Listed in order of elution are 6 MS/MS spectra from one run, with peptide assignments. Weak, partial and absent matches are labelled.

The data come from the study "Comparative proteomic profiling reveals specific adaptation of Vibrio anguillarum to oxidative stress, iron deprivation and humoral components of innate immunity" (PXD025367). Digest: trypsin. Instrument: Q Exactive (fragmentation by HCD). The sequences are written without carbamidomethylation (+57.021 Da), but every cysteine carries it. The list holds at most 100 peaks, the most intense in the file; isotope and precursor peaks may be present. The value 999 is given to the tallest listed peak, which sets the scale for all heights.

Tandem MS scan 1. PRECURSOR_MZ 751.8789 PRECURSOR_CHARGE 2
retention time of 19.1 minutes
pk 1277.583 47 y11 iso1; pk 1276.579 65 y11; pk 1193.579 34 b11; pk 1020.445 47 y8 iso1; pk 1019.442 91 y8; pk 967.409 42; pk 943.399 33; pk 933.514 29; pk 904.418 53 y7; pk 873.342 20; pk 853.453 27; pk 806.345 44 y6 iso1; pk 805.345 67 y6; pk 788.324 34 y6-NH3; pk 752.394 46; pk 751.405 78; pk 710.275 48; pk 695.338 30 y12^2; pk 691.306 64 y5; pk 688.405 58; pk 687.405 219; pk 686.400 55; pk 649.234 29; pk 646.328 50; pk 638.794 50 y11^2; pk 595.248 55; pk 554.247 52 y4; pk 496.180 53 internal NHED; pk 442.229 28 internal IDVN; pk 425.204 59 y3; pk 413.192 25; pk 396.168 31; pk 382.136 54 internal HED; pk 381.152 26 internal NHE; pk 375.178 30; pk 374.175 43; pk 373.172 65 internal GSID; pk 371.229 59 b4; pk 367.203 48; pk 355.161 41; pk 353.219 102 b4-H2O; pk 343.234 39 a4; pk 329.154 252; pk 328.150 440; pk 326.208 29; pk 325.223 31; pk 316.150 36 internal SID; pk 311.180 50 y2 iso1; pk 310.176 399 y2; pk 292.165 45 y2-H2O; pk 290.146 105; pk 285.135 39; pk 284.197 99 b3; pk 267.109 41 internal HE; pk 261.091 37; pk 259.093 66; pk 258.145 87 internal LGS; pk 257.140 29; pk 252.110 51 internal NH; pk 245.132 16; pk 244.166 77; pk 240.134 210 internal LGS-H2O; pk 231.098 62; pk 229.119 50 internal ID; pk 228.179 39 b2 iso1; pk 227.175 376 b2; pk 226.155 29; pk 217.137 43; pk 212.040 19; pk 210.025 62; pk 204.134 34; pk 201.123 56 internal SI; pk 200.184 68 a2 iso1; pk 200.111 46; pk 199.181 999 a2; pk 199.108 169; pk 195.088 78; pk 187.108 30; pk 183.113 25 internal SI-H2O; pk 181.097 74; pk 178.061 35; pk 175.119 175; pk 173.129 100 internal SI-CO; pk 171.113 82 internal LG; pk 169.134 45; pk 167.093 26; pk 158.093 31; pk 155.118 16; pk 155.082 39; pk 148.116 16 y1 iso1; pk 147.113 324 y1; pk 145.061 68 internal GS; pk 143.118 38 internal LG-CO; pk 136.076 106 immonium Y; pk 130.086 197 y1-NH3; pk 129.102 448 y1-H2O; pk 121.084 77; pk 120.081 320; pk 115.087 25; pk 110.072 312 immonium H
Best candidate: LLGSIDVNHEDYK (confidence 99%)
Mass error: +1.3 ppm
Intensity explained: 61%

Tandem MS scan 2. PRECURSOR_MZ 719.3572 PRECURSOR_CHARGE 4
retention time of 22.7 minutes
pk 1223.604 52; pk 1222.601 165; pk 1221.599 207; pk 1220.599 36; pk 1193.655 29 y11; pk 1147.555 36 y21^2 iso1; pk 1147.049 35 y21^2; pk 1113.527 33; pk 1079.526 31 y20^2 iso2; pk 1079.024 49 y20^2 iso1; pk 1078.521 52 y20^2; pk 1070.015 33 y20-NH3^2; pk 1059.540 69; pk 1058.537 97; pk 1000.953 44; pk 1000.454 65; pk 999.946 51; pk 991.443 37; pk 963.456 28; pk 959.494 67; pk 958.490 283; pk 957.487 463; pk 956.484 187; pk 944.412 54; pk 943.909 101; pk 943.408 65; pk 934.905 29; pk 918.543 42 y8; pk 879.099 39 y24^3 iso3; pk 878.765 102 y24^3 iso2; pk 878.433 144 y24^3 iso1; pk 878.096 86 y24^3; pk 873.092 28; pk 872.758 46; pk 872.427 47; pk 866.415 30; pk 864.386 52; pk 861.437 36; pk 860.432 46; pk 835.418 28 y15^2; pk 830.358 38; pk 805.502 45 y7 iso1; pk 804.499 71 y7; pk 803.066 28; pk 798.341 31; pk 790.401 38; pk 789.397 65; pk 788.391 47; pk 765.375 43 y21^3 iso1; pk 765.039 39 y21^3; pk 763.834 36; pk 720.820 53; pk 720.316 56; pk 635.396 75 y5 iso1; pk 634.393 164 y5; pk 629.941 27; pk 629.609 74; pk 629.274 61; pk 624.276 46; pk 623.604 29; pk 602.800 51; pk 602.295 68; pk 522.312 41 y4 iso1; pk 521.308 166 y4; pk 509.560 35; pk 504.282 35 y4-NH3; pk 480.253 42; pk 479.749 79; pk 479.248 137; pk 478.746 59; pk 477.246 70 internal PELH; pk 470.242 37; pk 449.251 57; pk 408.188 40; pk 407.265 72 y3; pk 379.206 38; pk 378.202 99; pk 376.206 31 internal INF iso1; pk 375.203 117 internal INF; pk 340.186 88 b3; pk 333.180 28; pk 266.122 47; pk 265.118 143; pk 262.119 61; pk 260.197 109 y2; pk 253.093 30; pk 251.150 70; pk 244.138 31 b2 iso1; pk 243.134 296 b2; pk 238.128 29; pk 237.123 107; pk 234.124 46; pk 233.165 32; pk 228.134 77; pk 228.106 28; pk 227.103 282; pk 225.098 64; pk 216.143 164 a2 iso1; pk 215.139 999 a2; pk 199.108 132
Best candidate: IEPELHGSNEVHSHDSSTNGLINFIK (confidence 99%)
Mass error: +1.8 ppm
Intensity explained: 40%
Further peaks fit a co-eluting peptide: TIYTPASTVYYR [z=2] - b3 378.202, b4 479.248, y6 788.391, y8 956.484, y10 1220.599

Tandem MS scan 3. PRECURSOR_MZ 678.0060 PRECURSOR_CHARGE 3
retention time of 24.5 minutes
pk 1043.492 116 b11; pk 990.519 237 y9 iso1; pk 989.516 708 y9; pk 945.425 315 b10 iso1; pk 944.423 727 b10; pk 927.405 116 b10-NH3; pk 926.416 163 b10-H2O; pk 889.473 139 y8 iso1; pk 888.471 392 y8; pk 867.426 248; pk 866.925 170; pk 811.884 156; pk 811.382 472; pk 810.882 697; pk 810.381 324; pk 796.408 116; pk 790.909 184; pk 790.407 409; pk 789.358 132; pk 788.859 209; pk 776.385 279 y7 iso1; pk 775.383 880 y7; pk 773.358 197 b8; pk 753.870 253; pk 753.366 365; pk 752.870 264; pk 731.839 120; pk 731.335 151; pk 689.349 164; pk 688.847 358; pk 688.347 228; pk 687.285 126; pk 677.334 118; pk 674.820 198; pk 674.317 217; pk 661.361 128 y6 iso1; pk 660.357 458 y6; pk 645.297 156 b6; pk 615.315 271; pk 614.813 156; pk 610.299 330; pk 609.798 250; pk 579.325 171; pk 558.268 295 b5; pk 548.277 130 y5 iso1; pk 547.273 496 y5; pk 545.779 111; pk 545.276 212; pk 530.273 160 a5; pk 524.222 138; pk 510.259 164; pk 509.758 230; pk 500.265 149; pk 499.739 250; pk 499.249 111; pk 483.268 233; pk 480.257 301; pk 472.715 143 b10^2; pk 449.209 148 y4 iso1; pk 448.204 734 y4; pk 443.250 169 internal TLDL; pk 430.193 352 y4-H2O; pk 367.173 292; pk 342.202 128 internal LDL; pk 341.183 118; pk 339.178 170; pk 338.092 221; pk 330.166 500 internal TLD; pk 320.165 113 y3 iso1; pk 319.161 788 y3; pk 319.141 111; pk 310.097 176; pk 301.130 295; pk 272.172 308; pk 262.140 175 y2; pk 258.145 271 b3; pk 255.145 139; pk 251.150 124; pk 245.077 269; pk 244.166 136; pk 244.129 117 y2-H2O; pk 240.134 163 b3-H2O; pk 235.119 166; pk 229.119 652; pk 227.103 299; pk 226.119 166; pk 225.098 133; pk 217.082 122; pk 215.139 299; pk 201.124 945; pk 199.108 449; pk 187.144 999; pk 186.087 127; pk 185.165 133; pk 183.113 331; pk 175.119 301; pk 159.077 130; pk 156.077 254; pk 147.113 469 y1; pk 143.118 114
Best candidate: SGIYHSGANGVTLDLVEGDK (confidence 98%)
Mass error: +2.6 ppm
Intensity explained: 38%
Further peaks fit a co-eluting peptide: TGAHLVSTHNAEENNALDEFTQWSSRPNPR [z=5] - b2 159.077, y1 175.119, y2 272.172, b4 367.173, b5 480.257, y4 483.268, b6 579.325

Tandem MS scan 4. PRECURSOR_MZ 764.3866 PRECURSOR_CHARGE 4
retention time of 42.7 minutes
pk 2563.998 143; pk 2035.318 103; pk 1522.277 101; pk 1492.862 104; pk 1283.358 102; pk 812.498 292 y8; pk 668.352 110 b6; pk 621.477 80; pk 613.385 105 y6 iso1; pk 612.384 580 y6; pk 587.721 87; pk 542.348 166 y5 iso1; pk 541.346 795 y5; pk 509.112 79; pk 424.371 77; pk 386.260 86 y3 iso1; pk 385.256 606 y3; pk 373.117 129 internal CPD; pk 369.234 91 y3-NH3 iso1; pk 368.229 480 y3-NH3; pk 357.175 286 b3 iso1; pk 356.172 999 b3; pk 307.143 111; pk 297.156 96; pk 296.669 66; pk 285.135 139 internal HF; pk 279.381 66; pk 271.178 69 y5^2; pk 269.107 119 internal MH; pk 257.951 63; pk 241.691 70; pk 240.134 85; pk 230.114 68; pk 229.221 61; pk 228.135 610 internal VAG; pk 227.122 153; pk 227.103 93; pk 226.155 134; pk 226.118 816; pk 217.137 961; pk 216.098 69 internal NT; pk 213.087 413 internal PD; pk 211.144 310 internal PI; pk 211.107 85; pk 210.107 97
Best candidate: AHFLQACPDCLVMHFSNTITVAGVPIR (confidence 60%) / none of these (confidence 40%)

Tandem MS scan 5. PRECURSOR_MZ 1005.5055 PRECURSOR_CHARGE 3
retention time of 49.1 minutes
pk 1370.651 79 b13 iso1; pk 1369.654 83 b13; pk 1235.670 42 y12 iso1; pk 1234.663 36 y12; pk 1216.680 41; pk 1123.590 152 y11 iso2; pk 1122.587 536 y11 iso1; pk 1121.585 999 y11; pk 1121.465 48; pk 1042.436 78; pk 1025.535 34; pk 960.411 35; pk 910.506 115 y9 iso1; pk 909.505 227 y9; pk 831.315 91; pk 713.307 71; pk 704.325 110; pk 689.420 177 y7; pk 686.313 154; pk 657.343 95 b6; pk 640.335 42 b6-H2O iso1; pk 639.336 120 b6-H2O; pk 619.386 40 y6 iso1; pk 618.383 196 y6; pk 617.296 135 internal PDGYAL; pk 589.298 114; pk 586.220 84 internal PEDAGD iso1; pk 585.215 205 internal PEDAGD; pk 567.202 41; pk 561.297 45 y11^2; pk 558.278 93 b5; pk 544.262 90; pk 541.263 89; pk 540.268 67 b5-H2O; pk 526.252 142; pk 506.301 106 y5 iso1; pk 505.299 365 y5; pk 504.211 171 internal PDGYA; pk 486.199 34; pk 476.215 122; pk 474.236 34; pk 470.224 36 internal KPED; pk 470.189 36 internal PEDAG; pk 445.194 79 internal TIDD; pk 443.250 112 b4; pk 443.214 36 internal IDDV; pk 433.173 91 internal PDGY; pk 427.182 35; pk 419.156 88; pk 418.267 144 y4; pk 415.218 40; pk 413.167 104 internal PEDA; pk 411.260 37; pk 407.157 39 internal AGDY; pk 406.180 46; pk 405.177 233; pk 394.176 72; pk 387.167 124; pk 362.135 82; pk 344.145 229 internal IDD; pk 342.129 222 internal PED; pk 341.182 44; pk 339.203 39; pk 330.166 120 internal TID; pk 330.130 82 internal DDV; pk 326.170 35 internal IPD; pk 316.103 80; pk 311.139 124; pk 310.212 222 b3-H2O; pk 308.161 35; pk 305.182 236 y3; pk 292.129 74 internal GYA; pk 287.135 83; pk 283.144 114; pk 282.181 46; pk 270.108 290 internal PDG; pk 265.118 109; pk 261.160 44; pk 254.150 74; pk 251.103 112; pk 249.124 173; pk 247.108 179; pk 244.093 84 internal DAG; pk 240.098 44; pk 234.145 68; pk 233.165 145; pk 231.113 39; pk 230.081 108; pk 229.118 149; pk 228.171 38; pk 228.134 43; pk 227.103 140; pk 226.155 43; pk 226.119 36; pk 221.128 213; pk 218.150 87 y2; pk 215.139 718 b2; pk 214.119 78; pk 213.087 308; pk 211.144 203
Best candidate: LTIDDVKPEDAGDYTFIPDGYALSLSAK (confidence 99%)
Mass error: +4.6 ppm
Intensity explained: 59%

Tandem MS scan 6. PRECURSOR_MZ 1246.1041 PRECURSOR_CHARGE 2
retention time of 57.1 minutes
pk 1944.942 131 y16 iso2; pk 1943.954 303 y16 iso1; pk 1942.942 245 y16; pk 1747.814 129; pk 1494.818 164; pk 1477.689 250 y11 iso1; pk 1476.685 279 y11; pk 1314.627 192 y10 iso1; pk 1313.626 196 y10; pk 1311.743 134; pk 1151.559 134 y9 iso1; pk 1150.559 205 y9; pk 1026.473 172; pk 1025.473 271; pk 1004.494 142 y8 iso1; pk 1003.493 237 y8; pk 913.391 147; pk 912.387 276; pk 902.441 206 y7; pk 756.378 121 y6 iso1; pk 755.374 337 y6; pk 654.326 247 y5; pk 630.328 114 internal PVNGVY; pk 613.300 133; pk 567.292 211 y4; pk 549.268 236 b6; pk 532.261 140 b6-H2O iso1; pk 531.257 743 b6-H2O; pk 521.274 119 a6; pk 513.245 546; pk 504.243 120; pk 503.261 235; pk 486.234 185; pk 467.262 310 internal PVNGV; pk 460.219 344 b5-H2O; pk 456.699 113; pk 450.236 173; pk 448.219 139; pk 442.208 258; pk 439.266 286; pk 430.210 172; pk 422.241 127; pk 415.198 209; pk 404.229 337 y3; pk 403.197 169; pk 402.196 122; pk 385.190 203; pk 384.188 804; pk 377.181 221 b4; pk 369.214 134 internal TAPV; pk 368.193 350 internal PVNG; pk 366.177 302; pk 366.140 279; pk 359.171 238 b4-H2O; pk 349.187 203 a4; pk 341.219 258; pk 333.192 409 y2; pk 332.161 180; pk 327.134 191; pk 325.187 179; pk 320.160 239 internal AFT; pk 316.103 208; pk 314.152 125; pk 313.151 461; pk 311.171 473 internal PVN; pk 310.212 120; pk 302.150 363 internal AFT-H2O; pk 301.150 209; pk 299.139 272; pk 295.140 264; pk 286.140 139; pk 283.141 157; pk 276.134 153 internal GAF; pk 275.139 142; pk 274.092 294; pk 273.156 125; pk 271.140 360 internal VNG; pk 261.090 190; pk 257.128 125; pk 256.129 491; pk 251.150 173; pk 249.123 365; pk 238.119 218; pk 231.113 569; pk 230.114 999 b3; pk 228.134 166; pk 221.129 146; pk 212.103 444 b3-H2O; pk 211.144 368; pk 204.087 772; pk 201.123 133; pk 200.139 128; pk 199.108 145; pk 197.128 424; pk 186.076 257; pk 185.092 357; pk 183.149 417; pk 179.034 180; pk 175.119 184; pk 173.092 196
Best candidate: TGAFTAPVNGVYYFTFTSYAWK (confidence 99%)
Mass error: +1.6 ppm
Intensity explained: 41%